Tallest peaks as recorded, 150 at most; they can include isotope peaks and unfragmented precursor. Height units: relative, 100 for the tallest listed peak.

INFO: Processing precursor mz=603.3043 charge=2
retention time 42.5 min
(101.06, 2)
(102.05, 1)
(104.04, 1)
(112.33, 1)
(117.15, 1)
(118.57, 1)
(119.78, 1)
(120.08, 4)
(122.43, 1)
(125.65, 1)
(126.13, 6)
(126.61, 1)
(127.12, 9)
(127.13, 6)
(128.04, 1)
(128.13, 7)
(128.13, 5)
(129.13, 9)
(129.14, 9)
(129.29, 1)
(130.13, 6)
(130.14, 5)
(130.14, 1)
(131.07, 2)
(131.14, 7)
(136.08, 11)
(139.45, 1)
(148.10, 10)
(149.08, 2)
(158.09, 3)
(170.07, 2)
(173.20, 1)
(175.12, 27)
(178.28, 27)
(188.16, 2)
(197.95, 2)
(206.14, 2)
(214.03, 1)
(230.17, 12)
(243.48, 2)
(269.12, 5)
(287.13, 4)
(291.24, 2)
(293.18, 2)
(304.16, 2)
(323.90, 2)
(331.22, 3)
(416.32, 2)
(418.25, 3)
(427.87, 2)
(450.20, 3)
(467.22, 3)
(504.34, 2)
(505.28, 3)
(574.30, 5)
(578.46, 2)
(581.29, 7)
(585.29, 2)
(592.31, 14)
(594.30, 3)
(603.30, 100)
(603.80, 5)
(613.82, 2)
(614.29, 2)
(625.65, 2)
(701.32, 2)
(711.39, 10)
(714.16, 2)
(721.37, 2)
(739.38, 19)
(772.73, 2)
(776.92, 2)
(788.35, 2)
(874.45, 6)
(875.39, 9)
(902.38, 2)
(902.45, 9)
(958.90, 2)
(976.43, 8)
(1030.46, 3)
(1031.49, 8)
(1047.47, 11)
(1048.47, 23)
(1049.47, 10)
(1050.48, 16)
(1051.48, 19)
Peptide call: (tmt)-TSSSFYER
Estimated probability: 99%
Other candidates: none in contention
Molecular formula: C50[13C]4H81N12[15N]O18
Calculated monoisotopic mass: 1204.5927 Da
Precursor error: +1.1 ppm
Explained intensity: 64%
Backbone bonds with an ion: 7 of 7
Protein match: Carboxypeptidase B2 (CPB2, A0A8C0SRM1)
Residues: 115-122
Precursor neutral mass: 1204.594 Da
Annotation: 102.05 immonium E | 120.08 immonium F | 126.13 tag reporter | 127.12 tag reporter | 127.13 tag reporter | 128.13 tag reporter | 128.13 tag reporter | 129.13 tag reporter | 129.14 tag reporter | 130.13 tag reporter | 130.14 tag reporter | 130.14 tag reporter | 131.14 tag reporter | 136.08 immonium Y | 158.09 y1-NH3 | 175.12 y1 | 230.17 whole tag | 287.13 y2-NH3 | 304.16 y2 | 331.22 b1 | 418.25 b2 | 450.20 y3-NH3 | 467.22 y3 | 505.28 b3 | 574.30 b4-H2O | 592.31 b4 | 594.30 precursor-H2O²⁺ | 603.30 precursor²⁺ | 603.80 precursor²⁺ 13C | 614.29 y4 | 701.32 y5 | 711.39 a5 | 721.37 b5-H2O | 739.38 b5 | 788.35 y6 | 874.45 a6 | 875.39 y7 | 902.45 b6 | 1031.49 b7

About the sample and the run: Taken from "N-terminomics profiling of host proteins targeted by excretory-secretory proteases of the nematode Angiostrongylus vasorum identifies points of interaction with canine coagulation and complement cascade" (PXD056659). Species listed for the study: Canis lupus familiaris and Angiostrongylus vasorum. Sample conditions: material: plasma (citrate); health: healthy; tmt channels: Angiostrongylus vasorum ESP-treated and PBS control, 5 dogs each; extract: post-polymer N-terminal peptides (TAILS). Digestion: trypsin. The measurements used Orbitrap Fusion Lumos as the mass spectrometer and HCD for fragmentation.